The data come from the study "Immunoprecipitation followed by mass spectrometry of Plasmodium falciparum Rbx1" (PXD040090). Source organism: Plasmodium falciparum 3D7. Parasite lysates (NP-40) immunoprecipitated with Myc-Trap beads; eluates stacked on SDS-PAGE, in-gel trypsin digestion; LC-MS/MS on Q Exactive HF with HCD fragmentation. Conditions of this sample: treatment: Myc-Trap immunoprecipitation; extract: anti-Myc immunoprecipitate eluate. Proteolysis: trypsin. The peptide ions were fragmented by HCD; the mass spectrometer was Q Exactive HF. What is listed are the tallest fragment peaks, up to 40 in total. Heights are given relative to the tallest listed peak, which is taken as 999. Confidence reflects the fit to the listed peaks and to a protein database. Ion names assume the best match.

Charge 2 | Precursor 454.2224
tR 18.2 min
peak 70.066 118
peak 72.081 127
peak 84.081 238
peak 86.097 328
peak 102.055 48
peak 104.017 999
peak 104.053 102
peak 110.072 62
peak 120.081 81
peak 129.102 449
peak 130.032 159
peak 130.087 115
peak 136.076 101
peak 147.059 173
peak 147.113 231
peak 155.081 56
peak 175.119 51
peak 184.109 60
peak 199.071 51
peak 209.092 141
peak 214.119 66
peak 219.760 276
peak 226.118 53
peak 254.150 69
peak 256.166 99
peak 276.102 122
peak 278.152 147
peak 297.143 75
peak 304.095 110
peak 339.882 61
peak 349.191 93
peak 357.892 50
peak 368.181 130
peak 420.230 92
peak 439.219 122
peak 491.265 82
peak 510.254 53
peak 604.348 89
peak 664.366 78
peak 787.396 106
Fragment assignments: [(147.113, "y1"), (278.152, "y2"), (349.191, "y3"), (420.230, "y4"), (491.265, "y5"), (604.348, "y6"), (304.095, "b2"), (129.102, "y1-H2O"), (130.087, "y1-NH3"), (147.059, "a1"), (276.102, "a2"), (214.119, "AAA internal"), (256.166, "LAA internal"), (84.081, "immonium K-NH3"), (86.097, "immonium L/I"), (102.055, "immonium E"), (104.053, "immonium M")]
Plausible peptides: {"C[+71.0371]ELAAAMK": 0.75}
Precursor neutral mass: 906.430 Da